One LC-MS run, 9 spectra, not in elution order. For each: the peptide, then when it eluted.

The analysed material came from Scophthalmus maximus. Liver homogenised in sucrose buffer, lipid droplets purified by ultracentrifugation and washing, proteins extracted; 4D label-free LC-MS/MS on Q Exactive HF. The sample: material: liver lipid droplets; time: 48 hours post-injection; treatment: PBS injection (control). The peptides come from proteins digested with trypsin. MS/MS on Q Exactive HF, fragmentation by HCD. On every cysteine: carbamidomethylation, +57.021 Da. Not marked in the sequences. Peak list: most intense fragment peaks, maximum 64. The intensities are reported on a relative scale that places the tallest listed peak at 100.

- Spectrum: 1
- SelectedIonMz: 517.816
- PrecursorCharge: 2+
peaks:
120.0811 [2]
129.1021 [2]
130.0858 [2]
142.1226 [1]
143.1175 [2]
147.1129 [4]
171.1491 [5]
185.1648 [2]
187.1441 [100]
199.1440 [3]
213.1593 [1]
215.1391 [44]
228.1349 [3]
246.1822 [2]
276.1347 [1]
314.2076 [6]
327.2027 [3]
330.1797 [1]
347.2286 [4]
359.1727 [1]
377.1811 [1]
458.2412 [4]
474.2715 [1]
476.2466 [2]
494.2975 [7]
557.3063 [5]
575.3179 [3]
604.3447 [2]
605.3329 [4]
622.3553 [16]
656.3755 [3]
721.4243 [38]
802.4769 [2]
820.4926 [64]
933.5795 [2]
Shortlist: {"TLVVQFTVK": "99%"}
What each peak is:
| m/z | ion |
|---|---|
| 120.08 | immonium F |
| 129.10 | y1-H2O |
| 130.09 | y1-NH3 |
| 147.11 | y1 |
| 171.15 | internal-VV-CO |
| 185.16 | internal-LV-CO |
| 187.14 | a2 |
| 199.14 | internal-VV |
| 213.16 | internal-LV |
| 215.14 | b2 |
| 228.13 | internal-VQ |
| 246.18 | y2 |
| 276.13 | internal-QF |
| 314.21 | b3 |
| 327.20 | internal-VVQ |
| 347.23 | y3 |
| 359.17 | internal-QFT-H2O |
| 377.18 | internal-QFT |
| 474.27 | internal-VVQF |
| 494.30 | y4 |
| 604.34 | y5-H2O |
| 605.33 | y5-NH3 |
| 622.36 | y5 |
| 721.42 | y6 |
| 802.48 | y7-H2O |
| 820.49 | y7 |
| 933.58 | y8 |
Eluted at 44.1 min

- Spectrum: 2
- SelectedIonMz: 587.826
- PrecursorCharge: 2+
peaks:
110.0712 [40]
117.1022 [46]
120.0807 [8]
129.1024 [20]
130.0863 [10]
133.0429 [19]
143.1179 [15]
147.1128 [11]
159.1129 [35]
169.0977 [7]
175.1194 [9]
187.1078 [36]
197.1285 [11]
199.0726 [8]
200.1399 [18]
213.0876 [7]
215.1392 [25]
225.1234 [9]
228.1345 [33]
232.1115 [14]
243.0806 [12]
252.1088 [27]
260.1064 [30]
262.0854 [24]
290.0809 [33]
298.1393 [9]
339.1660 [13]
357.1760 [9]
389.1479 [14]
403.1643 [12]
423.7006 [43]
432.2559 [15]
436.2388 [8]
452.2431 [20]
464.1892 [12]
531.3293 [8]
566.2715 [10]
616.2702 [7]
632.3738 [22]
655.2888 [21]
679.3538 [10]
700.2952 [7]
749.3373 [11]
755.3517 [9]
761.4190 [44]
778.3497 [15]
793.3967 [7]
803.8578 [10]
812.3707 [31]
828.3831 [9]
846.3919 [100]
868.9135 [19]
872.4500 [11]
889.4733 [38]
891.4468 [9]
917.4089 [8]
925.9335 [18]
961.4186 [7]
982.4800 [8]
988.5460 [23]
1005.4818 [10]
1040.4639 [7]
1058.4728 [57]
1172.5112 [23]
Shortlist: {"SVVQETVGSLR": "99%"}
What each peak is:
| m/z | ion |
|---|---|
| 159.11 | a2 |
| 169.10 | b2-H2O |
| 175.12 | y1 |
| 187.11 | b2 |
| 339.17 | internal-VQE-H2O |
| 357.18 | internal-VQE |
| 432.26 | y4 |
| 436.24 | y8-H2O 2+ |
| 531.33 | y5 |
| 632.37 | y6 |
| 761.42 | y7 |
| 872.45 | y8-NH3 |
| 889.47 | y8 |
| 988.55 | y9 |
Another precursor seems to contribute: VCELNINTVHNPDPCHGTFK (4+, m/z 588.78): y1 147.11, b2 260.11, b3 389.15, y6 749.34, y7 846.39, y8 961.42, y9 1058.47, y10 1172.51
Eluted at 25.7 min

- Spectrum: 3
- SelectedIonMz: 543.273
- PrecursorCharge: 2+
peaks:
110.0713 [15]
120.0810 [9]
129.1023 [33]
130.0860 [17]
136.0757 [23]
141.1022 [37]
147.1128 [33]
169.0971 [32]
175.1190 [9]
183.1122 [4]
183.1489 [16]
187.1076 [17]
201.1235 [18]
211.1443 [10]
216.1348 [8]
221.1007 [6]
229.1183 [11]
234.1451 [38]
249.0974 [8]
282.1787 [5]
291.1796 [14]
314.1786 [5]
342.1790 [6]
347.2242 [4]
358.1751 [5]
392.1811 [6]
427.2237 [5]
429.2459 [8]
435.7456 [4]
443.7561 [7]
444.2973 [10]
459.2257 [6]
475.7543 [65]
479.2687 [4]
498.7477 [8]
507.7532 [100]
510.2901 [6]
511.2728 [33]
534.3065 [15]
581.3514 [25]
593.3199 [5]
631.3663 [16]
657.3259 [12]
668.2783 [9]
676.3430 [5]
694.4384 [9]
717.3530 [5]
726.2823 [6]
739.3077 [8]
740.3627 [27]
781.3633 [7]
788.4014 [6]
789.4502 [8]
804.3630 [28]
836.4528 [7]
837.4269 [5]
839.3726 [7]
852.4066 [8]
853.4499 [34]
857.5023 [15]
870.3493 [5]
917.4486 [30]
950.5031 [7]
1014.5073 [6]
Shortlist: {"APLM[+15.9949]M[+15.9949]YISK": "99%"}
What each peak is:
| m/z | ion |
|---|---|
| 129.10 | y1-H2O |
| 130.09 | y1-NH3 |
| 136.08 | immonium Y |
| 141.10 | a2 |
| 147.11 | y1 |
| 169.10 | b2 |
| 183.11 | internal-IS-H2O |
| 183.15 | internal-PL-CO |
| 201.12 | internal-IS |
| 211.14 | internal-PL |
| 216.13 | y2-H2O |
| 234.15 | y2 |
| 282.18 | b3 |
| 347.22 | y3 |
| 459.23 | y7 2+ |
| 475.75 | y8-CH4SO 2+ |
| 498.75 | y8-H2O 2+ |
| 507.75 | y8 2+ |
| 510.29 | y4 |
| 511.27 | precursor-CH4SO 2+ |
| 657.33 | y5 |
| 668.28 | internal-PLM[+15.9949]M[+15.9949]Y |
| 739.31 | b6 |
| 740.36 | y6-CH4SO |
| 781.36 | internal-PLM[+15.9949]M[+15.9949]YI |
| 788.40 | b7-CH4SO |
| 804.36 | y6 |
| 852.41 | b7 |
| 853.45 | y7-CH4SO |
| 917.45 | y7 |
| 950.50 | y8-CH4SO |
| 1014.51 | y8 |
Eluted at 19.1 min

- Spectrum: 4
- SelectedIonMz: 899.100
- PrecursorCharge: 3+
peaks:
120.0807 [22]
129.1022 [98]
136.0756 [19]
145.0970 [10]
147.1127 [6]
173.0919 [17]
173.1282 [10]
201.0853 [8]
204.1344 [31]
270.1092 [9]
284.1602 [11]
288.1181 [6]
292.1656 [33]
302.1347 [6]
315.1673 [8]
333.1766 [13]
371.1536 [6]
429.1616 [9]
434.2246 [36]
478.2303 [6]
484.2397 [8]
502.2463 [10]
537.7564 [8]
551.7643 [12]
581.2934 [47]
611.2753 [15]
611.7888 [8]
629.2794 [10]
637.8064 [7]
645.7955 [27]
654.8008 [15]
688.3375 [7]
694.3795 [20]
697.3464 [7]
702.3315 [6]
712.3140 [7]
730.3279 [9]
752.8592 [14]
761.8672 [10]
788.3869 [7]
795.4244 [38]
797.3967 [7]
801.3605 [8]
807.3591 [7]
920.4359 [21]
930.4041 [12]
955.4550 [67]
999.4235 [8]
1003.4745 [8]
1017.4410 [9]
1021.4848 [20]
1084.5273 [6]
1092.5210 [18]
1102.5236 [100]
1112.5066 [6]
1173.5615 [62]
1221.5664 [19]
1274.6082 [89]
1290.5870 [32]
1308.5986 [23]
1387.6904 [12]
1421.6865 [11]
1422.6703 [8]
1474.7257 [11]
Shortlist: {"YKPESDSITAESITAFCTLFTEGK": "99%"}
What each peak is:
| m/z | ion |
|---|---|
| 120.08 | immonium F |
| 129.10 | y1-H2O |
| 136.08 | immonium Y |
| 145.10 | internal-TA-CO |
| 147.11 | y1 |
| 173.09 | internal-TA |
| 201.09 | internal-AE |
| 204.13 | y2 |
| 270.11 | internal-AES-H2O |
| 288.12 | internal-AES |
| 292.17 | b2 |
| 302.13 | internal-TAE |
| 315.17 | y3-H2O |
| 333.18 | y3 |
| 429.16 | internal-PESD |
| 434.22 | y4 |
| 478.23 | y8 2+ |
| 537.76 | b10-H2O 2+ |
| 551.76 | y9 2+ |
| 581.29 | y5 |
| 629.28 | internal-PESDSI |
| 637.81 | y11 2+ |
| 645.80 | b12-H2O 2+ |
| 654.80 | b12 2+ |
| 694.38 | y6 |
| 702.33 | b13-H2O 2+ |
| 752.86 | b14-H2O 2+ |
| 761.87 | b14 2+ |
| 788.39 | b15-H2O 2+ |
| 795.42 | y7 |
| 807.36 | b7 |
| 920.44 | b8 |
| 955.46 | y8 |
| 1003.47 | b9-H2O |
| 1021.48 | b9 |
| 1092.52 | b10 |
| 1102.52 | y9 |
| 1173.56 | y10 |
| 1221.57 | b11 |
| 1274.61 | y11 |
| 1290.59 | b12-H2O |
| 1308.60 | b12 |
| 1387.69 | y12 |
| 1421.69 | b13 |
| 1474.73 | y13 |
Eluted at 75.5 min

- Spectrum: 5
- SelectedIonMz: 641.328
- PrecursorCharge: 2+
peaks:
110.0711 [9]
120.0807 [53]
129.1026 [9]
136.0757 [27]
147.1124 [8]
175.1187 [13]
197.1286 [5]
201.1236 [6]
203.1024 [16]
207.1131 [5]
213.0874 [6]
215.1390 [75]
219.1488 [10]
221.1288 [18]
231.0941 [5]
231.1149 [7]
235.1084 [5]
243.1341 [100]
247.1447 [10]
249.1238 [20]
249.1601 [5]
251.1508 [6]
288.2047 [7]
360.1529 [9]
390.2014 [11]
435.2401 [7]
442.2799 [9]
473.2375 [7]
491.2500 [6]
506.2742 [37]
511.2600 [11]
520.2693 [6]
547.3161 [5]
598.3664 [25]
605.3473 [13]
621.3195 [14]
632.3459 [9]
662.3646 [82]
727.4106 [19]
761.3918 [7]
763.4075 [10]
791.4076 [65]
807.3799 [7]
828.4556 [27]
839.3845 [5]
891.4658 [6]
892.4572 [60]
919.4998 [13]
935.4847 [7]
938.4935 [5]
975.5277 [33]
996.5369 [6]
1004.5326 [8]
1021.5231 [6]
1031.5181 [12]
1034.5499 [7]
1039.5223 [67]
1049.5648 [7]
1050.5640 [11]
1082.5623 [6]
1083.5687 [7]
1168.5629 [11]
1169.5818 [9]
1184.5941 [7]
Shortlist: {"LEFTEGVAM[+15.9949]LR": "99%"}
What each peak is:
| m/z | ion |
|---|---|
| 120.08 | immonium F |
| 175.12 | y1 |
| 215.14 | a2 |
| 221.13 | internal-FT-CO |
| 231.11 | internal-FT-H2O |
| 243.13 | b2 |
| 249.12 | internal-FT |
| 288.20 | y2 |
| 390.20 | b3 |
| 435.24 | y3 |
| 442.28 | y4-CH4SO |
| 473.24 | b4-H2O |
| 491.25 | b4 |
| 506.27 | y4 |
| 511.26 | y9-H2O 2+ |
| 520.27 | y9 2+ |
| 598.37 | y6-CH4SO |
| 605.35 | y5 |
| 662.36 | y6 |
| 727.41 | y7-CH4SO |
| 791.41 | y7 |
| 828.46 | y8-CH4SO |
| 892.46 | y8 |
| 975.53 | y9-CH4SO |
| 1021.52 | y9-H2O |
| 1039.52 | y9 |
| 1168.56 | y10 |
Eluted at 42.5 min

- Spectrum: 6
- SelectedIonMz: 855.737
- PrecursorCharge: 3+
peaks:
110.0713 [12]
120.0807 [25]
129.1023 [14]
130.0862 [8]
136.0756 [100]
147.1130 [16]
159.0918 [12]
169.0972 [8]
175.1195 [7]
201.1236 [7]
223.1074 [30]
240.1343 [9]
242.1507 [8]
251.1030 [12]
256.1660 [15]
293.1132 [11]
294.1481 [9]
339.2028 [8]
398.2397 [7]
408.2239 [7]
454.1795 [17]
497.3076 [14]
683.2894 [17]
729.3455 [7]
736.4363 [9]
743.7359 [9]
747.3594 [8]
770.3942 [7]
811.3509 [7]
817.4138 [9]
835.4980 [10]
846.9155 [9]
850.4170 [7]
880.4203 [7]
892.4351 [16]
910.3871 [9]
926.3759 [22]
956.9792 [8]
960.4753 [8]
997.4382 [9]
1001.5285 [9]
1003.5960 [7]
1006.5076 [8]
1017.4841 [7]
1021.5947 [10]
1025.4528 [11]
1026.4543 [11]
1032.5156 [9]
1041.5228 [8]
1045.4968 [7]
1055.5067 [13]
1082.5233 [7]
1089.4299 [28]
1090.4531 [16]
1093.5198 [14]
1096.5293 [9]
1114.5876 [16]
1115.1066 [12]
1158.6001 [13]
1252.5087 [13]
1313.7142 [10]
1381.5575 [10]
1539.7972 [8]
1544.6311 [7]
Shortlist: {"VGVLQPAAVSVYEYYDQTQCM[+15.9949]K": "99%"}
What each peak is:
| m/z | ion |
|---|---|
| 129.10 | a2 |
| 130.09 | y1-NH3 |
| 136.08 | immonium Y |
| 147.11 | y1 |
| 169.10 | internal-PA |
| 240.13 | internal-PAA |
| 242.15 | internal-LQ |
| 256.17 | b3 |
| 293.11 | internal-YE |
| 294.15 | y2 |
| 339.20 | internal-LQP |
| 398.24 | internal-GVLQ |
| 454.18 | y3 |
| 497.31 | b5 |
| 683.29 | y5 |
| 736.44 | b8 |
| 811.35 | y6 |
| 835.50 | b9 |
| 926.38 | y7 |
| 1003.60 | b11-H2O |
| 1021.59 | b11 |
| 1026.45 | y17-NH3 2+ |
| 1089.43 | y8 |
| 1090.45 | y18-NH3 2+ |
| 1252.51 | y9 |
| 1313.71 | b13 |
| 1381.56 | y10 |
| 1544.63 | y11 |
Eluted at 58.7 min

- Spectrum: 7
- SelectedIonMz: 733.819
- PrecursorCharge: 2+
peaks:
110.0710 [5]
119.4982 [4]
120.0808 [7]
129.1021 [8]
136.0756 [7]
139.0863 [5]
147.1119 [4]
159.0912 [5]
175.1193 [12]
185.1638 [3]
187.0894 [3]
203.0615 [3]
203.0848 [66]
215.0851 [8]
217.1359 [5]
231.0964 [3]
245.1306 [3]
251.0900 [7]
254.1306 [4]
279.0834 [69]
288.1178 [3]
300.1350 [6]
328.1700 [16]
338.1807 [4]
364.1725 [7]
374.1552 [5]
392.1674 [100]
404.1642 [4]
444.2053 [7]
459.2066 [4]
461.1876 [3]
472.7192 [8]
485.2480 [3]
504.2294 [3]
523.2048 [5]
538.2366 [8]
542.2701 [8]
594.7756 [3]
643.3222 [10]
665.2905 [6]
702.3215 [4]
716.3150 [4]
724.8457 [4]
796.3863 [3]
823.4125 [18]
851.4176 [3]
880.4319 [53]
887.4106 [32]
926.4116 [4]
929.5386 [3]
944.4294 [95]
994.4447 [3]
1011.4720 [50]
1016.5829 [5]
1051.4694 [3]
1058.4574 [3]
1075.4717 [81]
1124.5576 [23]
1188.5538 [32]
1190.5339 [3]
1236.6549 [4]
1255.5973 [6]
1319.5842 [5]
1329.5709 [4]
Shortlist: {"M[+15.9949]MLMGPM[+15.9949]TGFYR": "90%", "MM[+15.9949]LMGPM[+15.9949]TGFYR": "10%"}
What each peak is (top candidate):
| m/z | ion |
|---|---|
| 120.08 | immonium F |
| 136.08 | immonium Y |
| 175.12 | y1 |
| 215.09 | b2-CH4SO |
| 217.14 | internal-ML-CO |
| 245.13 | internal-ML |
| 251.09 | a2 |
| 279.08 | b2 |
| 328.17 | b3-CH4SO |
| 338.18 | y2 |
| 364.17 | a3 |
| 374.16 | b3-H2O |
| 392.17 | b3 |
| 444.21 | y7 2+ |
| 459.21 | b4-CH4SO |
| 472.72 | y8 2+ |
| 485.25 | y3 |
| 523.20 | b4 |
| 538.24 | y9 2+ |
| 542.27 | y4 |
| 594.78 | y10 2+ |
| 643.32 | y5 |
| 823.41 | y7-CH4SO |
| 880.43 | y8-CH4SO |
| 887.41 | y7 |
| 926.41 | y8-H2O |
| 944.43 | y8 |
| 1011.47 | y9-CH4SO |
| 1058.46 | y9-NH3 |
| 1075.47 | y9 |
| 1124.56 | y10-CH4SO |
| 1188.55 | y10 |
| 1255.60 | y11-CH4SO |
| 1319.58 | y11 |
Eluted at 41.5 min

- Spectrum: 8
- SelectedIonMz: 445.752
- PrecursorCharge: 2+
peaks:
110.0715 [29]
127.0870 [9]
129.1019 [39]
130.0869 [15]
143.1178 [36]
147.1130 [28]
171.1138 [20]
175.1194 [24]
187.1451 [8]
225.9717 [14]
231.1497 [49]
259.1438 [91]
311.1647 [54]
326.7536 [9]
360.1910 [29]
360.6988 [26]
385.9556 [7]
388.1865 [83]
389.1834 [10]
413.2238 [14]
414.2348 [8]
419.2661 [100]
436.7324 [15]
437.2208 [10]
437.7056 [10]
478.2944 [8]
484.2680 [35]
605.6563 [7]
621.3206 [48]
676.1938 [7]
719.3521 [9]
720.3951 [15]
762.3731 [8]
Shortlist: {"GIVHATHR": "99%"}
What each peak is:
| m/z | ion |
|---|---|
| 110.07 | immonium H |
| 143.12 | a2 |
| 171.11 | b2 |
| 175.12 | y1 |
| 311.16 | y5 2+ |
| 360.70 | y6 2+ |
| 413.22 | y3 |
| 484.27 | y4 |
| 621.32 | y5 |
| 720.40 | y6 |
Eluted at 1.8 min

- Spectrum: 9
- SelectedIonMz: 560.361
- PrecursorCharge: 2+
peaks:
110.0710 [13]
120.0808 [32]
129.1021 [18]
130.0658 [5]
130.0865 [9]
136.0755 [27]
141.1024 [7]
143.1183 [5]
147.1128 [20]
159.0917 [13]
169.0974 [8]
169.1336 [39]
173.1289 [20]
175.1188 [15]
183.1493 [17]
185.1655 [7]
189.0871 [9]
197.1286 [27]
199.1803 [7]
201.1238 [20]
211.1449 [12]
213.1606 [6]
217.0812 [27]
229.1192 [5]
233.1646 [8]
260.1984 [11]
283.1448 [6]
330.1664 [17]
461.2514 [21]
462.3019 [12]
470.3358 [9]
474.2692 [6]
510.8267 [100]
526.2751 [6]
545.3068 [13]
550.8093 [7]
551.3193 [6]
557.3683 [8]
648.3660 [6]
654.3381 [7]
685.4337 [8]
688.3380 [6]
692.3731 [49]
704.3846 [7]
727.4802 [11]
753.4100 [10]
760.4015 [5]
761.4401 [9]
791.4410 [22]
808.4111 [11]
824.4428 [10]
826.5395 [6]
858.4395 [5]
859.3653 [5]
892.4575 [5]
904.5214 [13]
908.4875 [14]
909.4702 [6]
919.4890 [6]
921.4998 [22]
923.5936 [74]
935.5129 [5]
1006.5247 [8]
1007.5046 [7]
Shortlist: {"VPPVAVSPLIK": "99%"}
What each peak is:
| m/z | ion |
|---|---|
| 129.10 | y1-H2O |
| 130.09 | y1-NH3 |
| 147.11 | y1 |
| 169.13 | a2 |
| 197.13 | b2 |
| 260.20 | y2 |
| 462.30 | y9 2+ |
| 470.34 | y4 |
| 510.83 | y10 2+ |
| 551.32 | internal-PPVAVS |
| 557.37 | y5 |
| 727.48 | y7 |
| 826.54 | y8 |
| 923.59 | y9 |
Eluted at 46.7 min